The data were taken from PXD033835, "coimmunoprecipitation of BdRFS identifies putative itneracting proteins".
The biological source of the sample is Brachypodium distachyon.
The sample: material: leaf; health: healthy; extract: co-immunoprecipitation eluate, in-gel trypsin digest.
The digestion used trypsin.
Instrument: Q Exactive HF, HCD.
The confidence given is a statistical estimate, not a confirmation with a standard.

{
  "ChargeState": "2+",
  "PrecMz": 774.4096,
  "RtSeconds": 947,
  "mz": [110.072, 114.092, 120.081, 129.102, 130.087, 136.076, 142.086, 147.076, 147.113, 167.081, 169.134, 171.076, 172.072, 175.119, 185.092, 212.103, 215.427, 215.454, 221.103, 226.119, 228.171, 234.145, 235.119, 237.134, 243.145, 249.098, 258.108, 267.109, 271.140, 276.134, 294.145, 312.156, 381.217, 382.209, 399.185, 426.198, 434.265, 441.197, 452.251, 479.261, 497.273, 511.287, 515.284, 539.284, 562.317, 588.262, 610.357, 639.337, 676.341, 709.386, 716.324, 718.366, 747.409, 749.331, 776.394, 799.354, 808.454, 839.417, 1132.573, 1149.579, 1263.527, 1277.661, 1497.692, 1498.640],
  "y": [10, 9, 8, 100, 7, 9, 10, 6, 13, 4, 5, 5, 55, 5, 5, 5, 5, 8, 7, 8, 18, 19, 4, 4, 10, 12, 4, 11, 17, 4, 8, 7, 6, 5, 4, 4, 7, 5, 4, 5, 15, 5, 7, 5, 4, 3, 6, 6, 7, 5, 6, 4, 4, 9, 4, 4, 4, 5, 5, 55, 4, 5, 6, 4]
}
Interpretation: GNVKPEDVFQTVSK
ID confidence: secure
Competing matches: none close
Modifications: none
Chemical formula: C68H110N18O23
Monoisotopic mass: 1546.7991 Da
Precursor error: +3.6 ppm
Intensity explained: 55%
Protein match: HMA domain-containing protein (LOC100843688, I1IA66)
Order not fixed by the main ion series: G1-N2, P5-D7, T11-V12
Peaks accounted for:
- 120.081: F immonium
- 129.102: y1-H2O+
- 130.087: y1-NH3+
- 147.113: y1+
- 172.072: b2+
- 234.145: y2+
- 243.145: a3+
- 271.140: b3+
- 382.209: b4-NH3+
- 434.265: y4+
- 441.197: internal PEDV
- 479.261: b5-NH3+
- 562.317: y5+
- 588.262: internal PEDVF
- 639.337: y11++
- 709.386: y6+
- 716.324: internal PEDVFQ
- 808.454: y7+
- 839.417: b8+
- 1149.579: y10+
- 1277.661: y11+